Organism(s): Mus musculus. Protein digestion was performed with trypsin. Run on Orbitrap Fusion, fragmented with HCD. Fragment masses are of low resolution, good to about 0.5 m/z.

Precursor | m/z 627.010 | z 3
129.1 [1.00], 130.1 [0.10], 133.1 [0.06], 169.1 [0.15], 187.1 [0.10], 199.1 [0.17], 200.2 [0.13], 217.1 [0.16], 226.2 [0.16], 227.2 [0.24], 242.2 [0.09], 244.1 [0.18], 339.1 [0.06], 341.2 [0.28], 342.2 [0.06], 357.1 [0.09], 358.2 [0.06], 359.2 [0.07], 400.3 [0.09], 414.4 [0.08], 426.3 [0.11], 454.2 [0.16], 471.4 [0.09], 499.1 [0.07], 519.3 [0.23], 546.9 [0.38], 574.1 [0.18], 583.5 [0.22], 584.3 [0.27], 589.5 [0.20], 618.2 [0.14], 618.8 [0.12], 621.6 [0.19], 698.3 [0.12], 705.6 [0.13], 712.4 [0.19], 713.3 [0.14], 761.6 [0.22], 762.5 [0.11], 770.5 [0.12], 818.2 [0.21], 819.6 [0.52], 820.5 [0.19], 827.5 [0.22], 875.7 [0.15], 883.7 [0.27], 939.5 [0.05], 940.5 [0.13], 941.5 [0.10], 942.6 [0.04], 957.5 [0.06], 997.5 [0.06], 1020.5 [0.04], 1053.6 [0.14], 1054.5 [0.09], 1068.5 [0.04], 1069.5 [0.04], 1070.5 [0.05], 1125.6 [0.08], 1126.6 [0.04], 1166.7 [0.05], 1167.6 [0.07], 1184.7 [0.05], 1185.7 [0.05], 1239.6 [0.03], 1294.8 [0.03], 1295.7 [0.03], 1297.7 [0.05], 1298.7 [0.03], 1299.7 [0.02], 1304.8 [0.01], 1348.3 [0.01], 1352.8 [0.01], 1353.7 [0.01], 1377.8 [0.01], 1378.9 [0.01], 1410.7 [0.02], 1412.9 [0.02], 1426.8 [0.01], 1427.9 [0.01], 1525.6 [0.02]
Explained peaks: 129.1 y_1-H2O, 169.1 b_2-NH3, 414.4 b_7 2+, 454.2 b_4-NH3, 471.4 b_4, 584.3 b_5, 712.4 b_6, 827.5 b_7, 1068.5 b_9, 1166.7 y_10, 1294.8 y_11, 1295.7 y_11 iso1
Best match: ANREIQDQITITGYKK isolated at M+1 (confidence 0.20); alternatively EKLVSRNIVLFQAAC[Dioxidation]R (confidence 0.15)
Measured neutral mass: 1878.008 Da (M+1 peak)